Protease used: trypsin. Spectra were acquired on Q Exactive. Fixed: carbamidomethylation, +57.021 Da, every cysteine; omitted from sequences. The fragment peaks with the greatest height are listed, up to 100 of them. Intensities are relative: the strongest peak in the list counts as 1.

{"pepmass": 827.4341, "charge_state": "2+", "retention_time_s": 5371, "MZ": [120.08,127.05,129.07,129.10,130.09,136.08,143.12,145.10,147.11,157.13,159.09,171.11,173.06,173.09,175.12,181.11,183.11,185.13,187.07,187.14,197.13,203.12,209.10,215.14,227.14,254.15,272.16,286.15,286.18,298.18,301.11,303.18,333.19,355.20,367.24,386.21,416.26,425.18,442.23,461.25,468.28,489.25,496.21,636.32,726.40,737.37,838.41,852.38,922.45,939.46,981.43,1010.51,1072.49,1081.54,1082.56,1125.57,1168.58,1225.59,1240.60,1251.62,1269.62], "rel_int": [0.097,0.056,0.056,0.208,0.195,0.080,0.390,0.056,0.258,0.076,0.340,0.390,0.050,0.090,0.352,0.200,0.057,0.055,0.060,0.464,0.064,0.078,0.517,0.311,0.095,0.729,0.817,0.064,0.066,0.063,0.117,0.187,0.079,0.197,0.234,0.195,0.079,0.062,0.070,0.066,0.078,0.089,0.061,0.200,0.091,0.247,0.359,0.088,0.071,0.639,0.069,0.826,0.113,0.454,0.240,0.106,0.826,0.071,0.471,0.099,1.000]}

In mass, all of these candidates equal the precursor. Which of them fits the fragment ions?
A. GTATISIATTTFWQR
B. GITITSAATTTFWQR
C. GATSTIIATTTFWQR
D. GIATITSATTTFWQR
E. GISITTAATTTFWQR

Result: B, GITITSAATTTFWQR. Ion types: b and y; matched: 8 for A, 13 for B, 9 for C, 9 for D and 10 for E.

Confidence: 0.99
Explained peaks:
1269.62 → y11
1010.51 → y8
1168.58 → y10
272.16 → b3
254.15 → b3-18
939.46 → y7
187.14 → internal IT-28
1081.54 → y9
171.11 → b2
143.12 → a2
838.41 → y6
175.12 → y1
159.09 → Imm-W
215.14 → internal IT
737.37 → y5
367.24 → b4-18
636.32 → y4
303.18 → y2
1251.62 → y11-18
120.08 → Imm-F
173.09 → internal AT
489.25 → y3
468.28 → b5-18
922.45 → y7-17
197.13 → internal IT-18
286.15 → y2-17
145.10 → internal AT-28
Probable second peptide in the scan: HATDAQIDEIQALHDEMVGAWK (3+, m/z 826.73): y1 147.11, b2 209.10, y2 333.19, b4 425.18, y4 461.25, b5 496.21, b8 852.38, b9 981.43, y9 1072.49